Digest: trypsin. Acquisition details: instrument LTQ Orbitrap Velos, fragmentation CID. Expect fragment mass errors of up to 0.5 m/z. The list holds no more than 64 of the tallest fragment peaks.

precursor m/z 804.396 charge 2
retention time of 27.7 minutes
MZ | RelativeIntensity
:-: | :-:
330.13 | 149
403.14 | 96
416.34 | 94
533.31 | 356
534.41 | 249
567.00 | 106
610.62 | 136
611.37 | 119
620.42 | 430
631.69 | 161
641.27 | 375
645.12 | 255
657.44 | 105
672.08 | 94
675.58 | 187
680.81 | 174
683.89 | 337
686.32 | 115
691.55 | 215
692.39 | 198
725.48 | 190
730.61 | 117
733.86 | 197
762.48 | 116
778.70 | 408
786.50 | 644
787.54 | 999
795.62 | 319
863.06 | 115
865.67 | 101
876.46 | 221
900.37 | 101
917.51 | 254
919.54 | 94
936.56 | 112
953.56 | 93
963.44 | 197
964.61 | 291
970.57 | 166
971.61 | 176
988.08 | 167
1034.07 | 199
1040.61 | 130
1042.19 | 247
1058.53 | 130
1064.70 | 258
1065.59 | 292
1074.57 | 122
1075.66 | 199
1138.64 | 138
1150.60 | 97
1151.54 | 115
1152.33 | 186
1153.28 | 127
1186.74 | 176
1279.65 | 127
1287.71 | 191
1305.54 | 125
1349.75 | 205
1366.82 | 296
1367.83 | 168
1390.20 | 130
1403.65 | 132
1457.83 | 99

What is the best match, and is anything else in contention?
LQSQSTSNAASMVQR (0.99)

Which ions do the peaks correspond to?
- 533.31: y4
- 620.42: y5
- 691.55: y6
- 762.48: y7
- 876.46: y8
- 963.44: y9
- 1064.70: y10
- 1151.54: y11
- 1279.65: y12
- 1366.82: y13
- 683.89: y13++
- 917.51: b9
- 1075.66: b11
- 1305.54: b13
- 1349.75: y13-NH3
- 970.57: b10-H2O
- 971.61: b10-NH3
- 1058.53: b11-NH3
- 1287.71: b13-H2O
- 795.62: prec-H2O++
- 1367.83: y13 isotope

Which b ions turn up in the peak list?
b9, b11 and b13.

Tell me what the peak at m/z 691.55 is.
The annotation at m/z 691.55 is y6, which stands for the last 6 residues (ASMVQR), charge 1+.

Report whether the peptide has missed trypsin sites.
There are none.